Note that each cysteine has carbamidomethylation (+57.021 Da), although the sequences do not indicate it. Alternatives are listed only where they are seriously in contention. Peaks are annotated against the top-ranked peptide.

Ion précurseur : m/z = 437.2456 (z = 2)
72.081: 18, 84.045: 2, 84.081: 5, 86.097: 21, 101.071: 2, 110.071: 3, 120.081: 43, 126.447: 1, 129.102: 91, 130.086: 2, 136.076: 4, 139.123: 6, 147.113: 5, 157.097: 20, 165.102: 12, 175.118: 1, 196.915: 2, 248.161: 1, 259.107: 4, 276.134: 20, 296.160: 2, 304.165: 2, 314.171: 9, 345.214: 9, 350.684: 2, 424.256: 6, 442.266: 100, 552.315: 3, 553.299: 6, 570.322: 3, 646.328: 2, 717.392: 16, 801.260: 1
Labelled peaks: 147.113 -> y1 +K, 248.161 -> y2 +T, 345.214 -> y3 +P, 442.266 -> y4 +P, 570.322 -> y5 +Q, 717.392 -> y6 +F, 157.097 -> b2 +GV, 304.165 -> b3 +F, 130.086 -> y1-NH3, 424.256 -> y4-H2O, 552.315 -> y5-H2O, 553.299 -> y5-NH3, 350.684 -> y6-NH3++, 129.102 -> a2, 276.134 -> FQ internal, 296.160 -> PPT internal, 72.081 -> Imm-V, 84.045 -> Imm-Q-NH3, 84.081 -> Imm-K-NH3, 101.071 -> Imm-Q, 120.081 -> Imm-F
Shortlist:
1. GVFQPPTK: 0.99
Mods: none
Theoretical neutral mass: 872.4756 Da
Mass error: +1.2 ppm
Share of listed intensity explained: 84%
From protein: Polyketide synthase protein (SMACR_07685, A0A8S8ZY07)
Protein positions: 1941-1948
Taxon: Sordaria macrospora

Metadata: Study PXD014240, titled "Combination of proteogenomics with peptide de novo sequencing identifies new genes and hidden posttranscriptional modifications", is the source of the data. The sample is from Sordaria macrospora. Protease for the digest: trypsin.